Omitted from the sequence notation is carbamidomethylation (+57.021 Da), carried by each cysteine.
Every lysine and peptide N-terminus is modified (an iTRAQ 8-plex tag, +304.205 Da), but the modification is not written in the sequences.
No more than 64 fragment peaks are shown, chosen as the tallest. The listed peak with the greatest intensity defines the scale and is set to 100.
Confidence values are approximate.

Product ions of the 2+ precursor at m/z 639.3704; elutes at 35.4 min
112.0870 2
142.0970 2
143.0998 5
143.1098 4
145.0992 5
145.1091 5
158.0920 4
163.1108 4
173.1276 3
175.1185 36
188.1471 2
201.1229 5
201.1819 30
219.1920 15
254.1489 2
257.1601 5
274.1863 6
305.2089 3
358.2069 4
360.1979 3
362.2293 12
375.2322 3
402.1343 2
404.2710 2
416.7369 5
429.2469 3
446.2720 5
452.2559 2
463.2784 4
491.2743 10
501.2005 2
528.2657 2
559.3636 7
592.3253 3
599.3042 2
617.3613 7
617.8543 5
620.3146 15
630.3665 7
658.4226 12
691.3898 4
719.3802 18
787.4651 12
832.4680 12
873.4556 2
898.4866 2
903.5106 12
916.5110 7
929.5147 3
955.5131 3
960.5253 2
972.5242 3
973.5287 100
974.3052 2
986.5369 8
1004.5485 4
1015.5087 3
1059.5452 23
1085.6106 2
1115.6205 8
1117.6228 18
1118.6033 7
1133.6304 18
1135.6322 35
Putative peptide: GEEVLATVR
Match probability: 99%
Modified residues: only the fixed ones
Monoisotopic mass: 1276.7294 Da
Error: -2.4 ppm
Backbone bonds with an ion: 8 of 8
Peak labels:
112.0870 2 imm R-NH3
142.0970 2 unassigned
143.0998 5 unassigned
143.1098 4 unassigned
145.0992 5 unassigned
145.1091 5 unassigned
158.0920 4 y1-NH3
163.1108 4 unassigned
173.1276 3 unassigned
175.1185 36 y1
188.1471 2 unassigned
201.1229 5 unassigned
201.1819 30 unassigned
219.1920 15 unassigned
254.1489 2 unassigned
257.1601 5 y2-NH3
274.1863 6 y2
305.2089 3 tag ion
358.2069 4 y3-NH3
360.1979 3 unassigned
362.2293 12 b1
375.2322 3 y3
402.1343 2 unassigned
404.2710 2 unassigned
416.7369 5 unassigned
429.2469 3 y4-NH3
446.2720 5 y4
452.2559 2 unassigned
463.2784 4 a2
491.2743 10 b2
501.2005 2 unassigned
528.2657 2 unassigned
559.3636 7 y5
592.3253 3 a3
599.3042 2 unassigned
617.3613 7 unassigned
617.8543 5 unassigned
620.3146 15 b3
630.3665 7 precursor-H2O 2+
658.4226 12 y6
691.3898 4 a4
719.3802 18 b4
787.4651 12 y7
832.4680 12 b5
873.4556 2 unassigned
898.4866 2 y8-H2O
903.5106 12 b6
916.5110 7 y8
929.5147 3 unassigned
955.5131 3 unassigned
960.5253 2 unassigned
972.5242 3 unassigned
973.5287 100 unassigned
974.3052 2 unassigned
986.5369 8 b7-H2O
1004.5485 4 b7
1015.5087 3 unassigned
1059.5452 23 unassigned
1085.6106 2 b8-H2O
1115.6205 8 unassigned
1117.6228 18 unassigned
1118.6033 7 unassigned
1133.6304 18 unassigned
1135.6322 35 unassigned

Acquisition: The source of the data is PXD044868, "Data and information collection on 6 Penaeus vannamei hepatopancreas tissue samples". Origin (species): Penaeus vannamei. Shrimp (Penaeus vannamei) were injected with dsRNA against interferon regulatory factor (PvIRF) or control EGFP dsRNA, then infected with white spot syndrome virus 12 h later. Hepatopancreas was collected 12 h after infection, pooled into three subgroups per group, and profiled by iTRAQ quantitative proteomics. The sample: material: hepatopancreas; treatment: white spot syndrome virus infection; time: 12 h post infection. Digestion enzyme: trypsin. The instrument in this experiment was Q Exactive HF.